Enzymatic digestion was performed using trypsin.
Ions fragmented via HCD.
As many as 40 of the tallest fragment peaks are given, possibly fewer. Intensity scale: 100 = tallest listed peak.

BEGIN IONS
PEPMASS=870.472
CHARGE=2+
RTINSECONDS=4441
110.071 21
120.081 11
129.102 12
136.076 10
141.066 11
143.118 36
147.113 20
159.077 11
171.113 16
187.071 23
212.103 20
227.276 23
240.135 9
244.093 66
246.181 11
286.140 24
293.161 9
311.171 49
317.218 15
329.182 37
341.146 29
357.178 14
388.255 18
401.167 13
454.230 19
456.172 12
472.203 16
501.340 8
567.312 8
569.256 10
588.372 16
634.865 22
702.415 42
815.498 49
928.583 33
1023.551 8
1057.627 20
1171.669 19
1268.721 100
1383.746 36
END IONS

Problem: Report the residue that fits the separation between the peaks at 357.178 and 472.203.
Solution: A difference of 115.025 is observed; it matches aspartate (D), residue mass 115.027.

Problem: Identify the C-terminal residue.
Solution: Lysine, symbol K.

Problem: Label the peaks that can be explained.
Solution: 147.11 [y1 +K] | 246.18 [y2 +V] | 317.22 [y3 +A] | 388.26 [y4 +A] | 501.34 [y5 +L] | 588.37 [y6 +S] | 702.42 [y7 +N] | 815.50 [y8 +L] | 928.58 [y9 +L] | 1057.63 [y10 +E] | 1171.67 [y11 +N] | 1268.72 [y12 +P] | 634.87 [y12^2+] | 1383.75 [y13 +D] | 187.07 [b2 +AD] | 244.09 [b3 +G] | 357.18 [b4 +I] | 472.20 [b5 +D] | 569.26 [b6 +P] | 129.10 [y1-H2O] | 159.08 [a2] | 329.18 [a4] | 143.12 [int. GI-CO] | 171.11 [int. GI] | 212.10 [int. PN] | 286.14 [int. DGI] | 341.15 [int. PNE] | 401.17 [int. DGID] | 454.23 [int. PNEL] | 456.17 [int. DPNE] | 567.31 [int. PNELL]

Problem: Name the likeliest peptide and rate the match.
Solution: ADGIDPNELLNSLAAVK
How sure: strong